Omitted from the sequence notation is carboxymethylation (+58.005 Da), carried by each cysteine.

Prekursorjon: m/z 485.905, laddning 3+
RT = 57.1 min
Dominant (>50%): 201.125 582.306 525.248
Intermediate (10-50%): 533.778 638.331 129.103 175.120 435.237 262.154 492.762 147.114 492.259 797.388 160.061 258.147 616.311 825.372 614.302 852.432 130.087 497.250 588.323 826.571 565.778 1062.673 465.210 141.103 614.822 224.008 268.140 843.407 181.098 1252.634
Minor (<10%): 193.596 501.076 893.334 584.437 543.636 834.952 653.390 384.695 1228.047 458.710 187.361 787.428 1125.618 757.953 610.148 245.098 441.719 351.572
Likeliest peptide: DLPM(ox)NPRPQESR
Probability correct: 0.99
Competing matches: n/a
Formula: C59H98N20O21S; Intensity explained: 43%; Cleavages seen: 7 of 11; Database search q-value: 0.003; Protein match: Serine/threonine-protein kinase MRCK alpha (CDC42BPA, Q5VT25); Species: Homo sapiens; Residues the ladder does not order: D1-L2, P6-R7, P8-E10
Annotation: 175.120 = y1, 201.125 = a2, 262.154 = y2, 435.237 = y7^2, 492.259 = y8^2, 492.762 = y8^2 M+1, 533.778 = y9-CH4SO^2, 565.778 = y9^2, 582.306 = y10-CH4SO^2, 614.302 = y10^2, 616.311 = y5

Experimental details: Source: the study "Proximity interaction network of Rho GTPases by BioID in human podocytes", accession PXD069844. The biological material was derived from Homo sapiens. Sample conditions: material: immortalized podocytes, streptavidin pulldown; treatment: BioID bait Cdc42; genotype: nucleotide-free mutant. Enzymatic digestion was performed using trypsin. MS instrument: Orbitrap Fusion.